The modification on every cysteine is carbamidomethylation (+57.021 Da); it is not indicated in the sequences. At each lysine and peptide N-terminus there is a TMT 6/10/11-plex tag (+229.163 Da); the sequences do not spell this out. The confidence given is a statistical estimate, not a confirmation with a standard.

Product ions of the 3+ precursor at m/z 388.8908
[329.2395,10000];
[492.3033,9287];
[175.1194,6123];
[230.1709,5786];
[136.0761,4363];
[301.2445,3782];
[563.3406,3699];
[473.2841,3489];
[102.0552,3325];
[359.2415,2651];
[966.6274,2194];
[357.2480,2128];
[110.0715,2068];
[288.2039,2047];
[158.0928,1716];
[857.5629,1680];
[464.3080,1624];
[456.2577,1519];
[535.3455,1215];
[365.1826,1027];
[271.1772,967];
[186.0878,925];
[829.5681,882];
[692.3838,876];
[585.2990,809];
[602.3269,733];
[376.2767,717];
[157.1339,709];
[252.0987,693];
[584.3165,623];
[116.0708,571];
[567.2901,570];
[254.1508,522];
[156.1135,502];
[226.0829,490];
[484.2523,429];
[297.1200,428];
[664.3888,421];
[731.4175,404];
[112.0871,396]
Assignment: VYAENAIR, firm, 99%
PTMs: only the fixed ones
Elemental formula: C49[13C]4H86N13[15N]O15
Mass error: +0.4 ppm
Matched intensity: 81%
Cleavages seen: 7 of 7
Protein: Charged multivesicular body protein 1a (CHMP1A, Q9HD42)
Species: Homo sapiens
Order not fixed by the main ion series: none
Annotated peaks: 329.2395 -> b1, 492.3033 -> b2, 175.1194 -> y1, 230.1709 -> intact tag, 136.0761 -> imm Y, 301.2445 -> a1, 563.3406 -> b3, 473.2841 -> y4, 102.0552 -> imm E, 359.2415 -> y3, 288.2039 -> y2, 158.0928 -> y1-NH3, 464.3080 -> a2, 456.2577 -> y4-NH3, 535.3455 -> a3, 271.1772 -> y2-NH3, 186.0878 -> int NA, 692.3838 -> b4, 585.2990 -> y5-NH3, 602.3269 -> y5, 584.3165 -> y5-H2O, 664.3888 -> a4, 112.0871 -> imm R-NH3

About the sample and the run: The analysed material came from Homo sapiens. Recorded for this sample: strain: iPSC line with NKX2-1 GFP and SFTPC tdTomato reporters; material: iPSC-derived alveolar epithelial type 2 cells; genotype: doxycycline-inducible KRAS G12D in AAVS1; extract: whole proteome; tmt mix: doxycycline vs vehicle. Enzymatic digestion was performed using trypsin. Instrument: Q Exactive HF-X. Processing: isotope clusters collapsed and converted to charge 1; other peaks left as measured.